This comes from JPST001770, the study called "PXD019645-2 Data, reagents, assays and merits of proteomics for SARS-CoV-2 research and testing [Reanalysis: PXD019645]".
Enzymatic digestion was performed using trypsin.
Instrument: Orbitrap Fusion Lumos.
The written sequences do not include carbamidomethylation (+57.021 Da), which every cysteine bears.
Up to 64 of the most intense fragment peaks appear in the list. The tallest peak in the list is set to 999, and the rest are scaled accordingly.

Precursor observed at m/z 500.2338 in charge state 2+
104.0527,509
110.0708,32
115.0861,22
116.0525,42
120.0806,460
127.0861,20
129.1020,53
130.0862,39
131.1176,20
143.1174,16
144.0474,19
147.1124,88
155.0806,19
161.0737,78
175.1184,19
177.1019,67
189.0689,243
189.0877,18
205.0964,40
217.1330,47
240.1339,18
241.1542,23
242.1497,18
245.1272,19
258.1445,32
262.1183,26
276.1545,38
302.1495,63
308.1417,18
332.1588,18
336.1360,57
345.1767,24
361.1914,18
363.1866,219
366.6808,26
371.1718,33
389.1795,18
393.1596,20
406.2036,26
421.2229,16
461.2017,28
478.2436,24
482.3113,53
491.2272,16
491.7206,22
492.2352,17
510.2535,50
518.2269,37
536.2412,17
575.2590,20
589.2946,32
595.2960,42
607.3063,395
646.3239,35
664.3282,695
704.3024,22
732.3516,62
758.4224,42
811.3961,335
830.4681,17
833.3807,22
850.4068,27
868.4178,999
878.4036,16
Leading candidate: MGFGPFSEK (99%)
PTMs: none; Chemical formula: C46H66N10O13S; Monoisotopic mass: 998.4532 Da; Error: -0.1 ppm; Backbone bonds with an ion: 8 of 8; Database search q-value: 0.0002; Order taken from the database: none
Annotated peaks: 147.1124 [y1] | 276.1545 [y2] | 363.1866 [y3] | 510.2535 [y4] | 607.3063 [y5] | 664.3282 [y6] | 811.3961 [y7] | 406.2036 [y7^2] | 868.4178 [y8] | 189.0689 [b2] | 336.1360 [b3] | 393.1596 [b4] | 129.1020 [y1-H2O] | 130.0862 [y1-NH3] | 258.1445 [y2-H2O] | 345.1767 [y3-H2O] | 589.2946 [y5-H2O] | 646.3239 [y6-H2O] | 850.4068 [y8-H2O] | 161.0737 [a2] | 308.1417 [a3] | 491.2272 [p-H2O^2] | 491.7206 [p-NH3^2] | 127.0861 [GP-CO internal] | 155.0806 [GP internal] | 177.1019 [GF-CO internal] | 205.0964 [GF internal] | 217.1330 [PF-CO internal] | 245.1272 [PF internal] | 262.1183 [GFG internal] | 302.1495 [FGP internal] | 332.1588 [PFS internal] | 389.1795 [GPFS internal] | 461.2017 [PFSE internal] | 104.0527 [imm(M)] | 120.0806 [imm(F)]